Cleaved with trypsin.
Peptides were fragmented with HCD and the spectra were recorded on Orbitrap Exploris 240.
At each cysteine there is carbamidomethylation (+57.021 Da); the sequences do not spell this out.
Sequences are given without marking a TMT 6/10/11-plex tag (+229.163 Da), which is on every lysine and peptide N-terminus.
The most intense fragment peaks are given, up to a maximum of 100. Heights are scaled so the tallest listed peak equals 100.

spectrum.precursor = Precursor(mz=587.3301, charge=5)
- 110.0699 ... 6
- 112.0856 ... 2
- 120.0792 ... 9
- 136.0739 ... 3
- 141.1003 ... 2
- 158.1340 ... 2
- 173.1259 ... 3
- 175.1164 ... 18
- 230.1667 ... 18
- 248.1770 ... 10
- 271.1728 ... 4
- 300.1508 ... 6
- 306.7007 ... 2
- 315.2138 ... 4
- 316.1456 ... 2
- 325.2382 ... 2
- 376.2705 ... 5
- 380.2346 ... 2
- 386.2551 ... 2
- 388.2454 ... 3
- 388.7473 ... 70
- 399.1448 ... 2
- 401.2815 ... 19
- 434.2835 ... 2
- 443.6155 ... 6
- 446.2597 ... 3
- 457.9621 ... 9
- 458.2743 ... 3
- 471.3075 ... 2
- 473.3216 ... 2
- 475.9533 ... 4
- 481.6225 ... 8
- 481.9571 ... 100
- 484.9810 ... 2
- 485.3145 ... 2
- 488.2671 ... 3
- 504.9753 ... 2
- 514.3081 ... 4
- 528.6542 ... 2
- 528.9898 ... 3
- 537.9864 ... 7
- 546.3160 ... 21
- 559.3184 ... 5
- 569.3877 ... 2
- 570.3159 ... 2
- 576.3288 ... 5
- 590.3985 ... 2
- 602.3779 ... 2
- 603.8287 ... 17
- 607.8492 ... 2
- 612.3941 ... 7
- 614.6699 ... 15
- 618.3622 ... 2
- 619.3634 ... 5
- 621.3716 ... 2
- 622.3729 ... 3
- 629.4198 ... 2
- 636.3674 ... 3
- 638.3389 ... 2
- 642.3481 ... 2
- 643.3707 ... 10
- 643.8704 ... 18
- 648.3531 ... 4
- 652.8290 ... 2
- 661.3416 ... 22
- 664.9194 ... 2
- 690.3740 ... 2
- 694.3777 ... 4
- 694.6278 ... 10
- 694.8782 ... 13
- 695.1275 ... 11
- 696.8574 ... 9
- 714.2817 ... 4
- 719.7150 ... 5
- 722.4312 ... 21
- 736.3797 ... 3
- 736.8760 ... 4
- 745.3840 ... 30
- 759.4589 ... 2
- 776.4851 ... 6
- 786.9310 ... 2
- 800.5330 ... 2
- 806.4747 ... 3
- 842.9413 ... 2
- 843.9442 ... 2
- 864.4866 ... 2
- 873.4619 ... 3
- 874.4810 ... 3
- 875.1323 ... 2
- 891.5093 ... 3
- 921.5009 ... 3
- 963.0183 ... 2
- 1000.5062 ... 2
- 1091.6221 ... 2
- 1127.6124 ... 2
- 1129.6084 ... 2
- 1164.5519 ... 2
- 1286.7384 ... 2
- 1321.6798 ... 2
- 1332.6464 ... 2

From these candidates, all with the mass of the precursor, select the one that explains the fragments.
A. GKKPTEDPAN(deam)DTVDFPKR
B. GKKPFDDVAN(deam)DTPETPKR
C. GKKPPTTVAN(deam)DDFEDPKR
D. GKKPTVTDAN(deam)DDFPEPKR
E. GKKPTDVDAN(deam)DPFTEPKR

GKKPTEDPAN(deam)DTVDFPKR, listed as A. b and y ion matches: 26 for A, 3 for B, 3 for C, 4 for D and 3 for E.

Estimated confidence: firm
Peak annotations: 112.0856 [imm. R-NH3], 120.0792 [imm. F], 175.1164 [y1+], 230.1667 [cleaved tag], 306.7007 [y3-NH3++], 315.2138 [y3++], 316.1456 [int(DTV)], 380.2346 [y4-NH3++], 388.7473 [y4++], 399.1448 [int(DPAN(deam))], 443.6155 [b6+++], 446.2597 [y5++], 481.9571 [b7+++], 514.3081 [b8+++], 537.9864 [b9+++], 546.3160 [y7++], 576.3288 [b10+++], 602.3779 [int(FPK)], 603.8287 [y8++], 612.3941 [y3-NH3+], 614.6699 [b11+++], 629.4198 [y3+], 648.3531 [b12+++], 652.8290 [y9-NH3++], 661.3416 [y9++], 664.9194 [b6++], 696.8574 [y10++], 719.7150 [b14+++], 722.4312 [b7++], 736.3797 [y11-H2O++], 736.8760 [y11-NH3++], 745.3840 [y11++], 759.4589 [y4-NH3+], 776.4851 [y4+], 806.4747 [b9++], 874.4810 [y5-NH3+], 891.5093 [y5+], 921.5009 [b11++], 963.0183 [b12-H2O++], 1091.6221 [y7+], 1321.6798 [y9+]